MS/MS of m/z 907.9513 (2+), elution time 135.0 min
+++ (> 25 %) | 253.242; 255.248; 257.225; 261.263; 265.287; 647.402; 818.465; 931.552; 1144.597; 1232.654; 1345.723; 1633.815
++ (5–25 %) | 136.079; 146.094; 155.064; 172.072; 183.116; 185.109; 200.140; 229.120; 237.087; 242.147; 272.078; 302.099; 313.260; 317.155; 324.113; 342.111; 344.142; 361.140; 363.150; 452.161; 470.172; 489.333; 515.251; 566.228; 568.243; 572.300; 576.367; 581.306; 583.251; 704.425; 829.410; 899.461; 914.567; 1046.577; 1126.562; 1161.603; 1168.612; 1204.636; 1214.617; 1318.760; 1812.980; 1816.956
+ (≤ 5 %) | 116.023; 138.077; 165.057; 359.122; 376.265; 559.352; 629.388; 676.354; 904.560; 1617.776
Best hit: [+304.2071]-ALSAGNIDDALQC[+57.0215]Y (near certain)
Modified residues: a TMTpro tag on the N-terminus and carbamidomethylation on C13 | Molecular formula: C71[13C]7H124N18[15N]2O27S | Theoretical neutral mass: 1813.8841 Da | Backbone bonds with an ion: 12 of 13 | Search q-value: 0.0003 | Observed mass: 1813.888 Da
Fragment matches:
- 172.072: int. GN
- 229.120: int. ID
- 242.147: int. LQ
- 302.099: int. DDA
- 342.111: y2
- 344.142: int. IDD
- 452.161: y3-H2O
- 470.172: y3
- 489.333: b2
- 566.228: y4-NH3
- 576.367: b3
- 583.251: y4
- 629.388: b4-H2O
- 647.402: b4
- 704.425: b5
- 818.465: b6
- 931.552: b7
- 1046.577: b8
- 1161.603: b9
- 1345.723: b11
- 1633.815: b13

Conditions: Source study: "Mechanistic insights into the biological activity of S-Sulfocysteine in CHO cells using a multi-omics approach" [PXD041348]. Taxonomy: Cricetulus griseus. The sample: run type: fraction series; strain: CHO-K1 GS; material: cells; extract: tryptic peptides, high pH reversed-phase fraction; fraction: fraction 2. The enzyme used for digestion was trypsin. The instrument was timsTOF Pro.